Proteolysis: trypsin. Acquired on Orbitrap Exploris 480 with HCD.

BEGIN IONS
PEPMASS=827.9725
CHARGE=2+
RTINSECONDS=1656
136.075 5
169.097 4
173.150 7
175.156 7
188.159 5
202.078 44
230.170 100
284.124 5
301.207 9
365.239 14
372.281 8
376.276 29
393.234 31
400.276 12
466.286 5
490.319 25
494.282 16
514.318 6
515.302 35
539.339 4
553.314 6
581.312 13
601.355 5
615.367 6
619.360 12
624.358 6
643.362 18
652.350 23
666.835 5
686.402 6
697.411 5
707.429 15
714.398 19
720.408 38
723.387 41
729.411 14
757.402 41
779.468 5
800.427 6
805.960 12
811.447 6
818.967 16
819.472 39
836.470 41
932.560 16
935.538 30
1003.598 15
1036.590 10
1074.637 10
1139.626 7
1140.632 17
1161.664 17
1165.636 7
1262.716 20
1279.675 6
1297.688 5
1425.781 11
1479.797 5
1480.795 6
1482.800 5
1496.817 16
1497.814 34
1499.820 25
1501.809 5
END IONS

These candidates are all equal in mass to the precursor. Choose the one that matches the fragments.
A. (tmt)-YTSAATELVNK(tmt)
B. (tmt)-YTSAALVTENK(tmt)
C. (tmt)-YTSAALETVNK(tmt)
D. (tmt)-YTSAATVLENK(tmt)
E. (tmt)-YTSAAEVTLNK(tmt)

Candidate B: (tmt)-YTSAALVTENK(tmt). The number of matched b and y ions is 14 for A, 20 for B, 16 for C, 16 for D and 14 for E.

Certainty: 99%
Identified fragments:
| m/z | ion |
|---|---|
| 136.075 | immonium Y |
| 230.170 | intact tag |
| 365.239 | a1 |
| 376.276 | y1 |
| 393.234 | b1 |
| 466.286 | a2 |
| 490.319 | y2 |
| 494.282 | b2 |
| 553.314 | a3 |
| 581.312 | b3 |
| 601.355 | y3-H2O |
| 619.360 | y3 |
| 624.358 | a4 |
| 652.350 | b4 |
| 720.408 | y4 |
| 723.387 | b5 |
| 818.967 | precursor-H2O^2 |
| 819.472 | y5 |
| 836.470 | b6 |
| 932.560 | y6 |
| 935.538 | b7 |
| 1003.598 | y7 |
| 1036.590 | b8 |
| 1074.637 | y8 |
| 1161.664 | y9 |
| 1165.636 | b9 |
| 1262.716 | y10 |
| 1279.675 | b10 |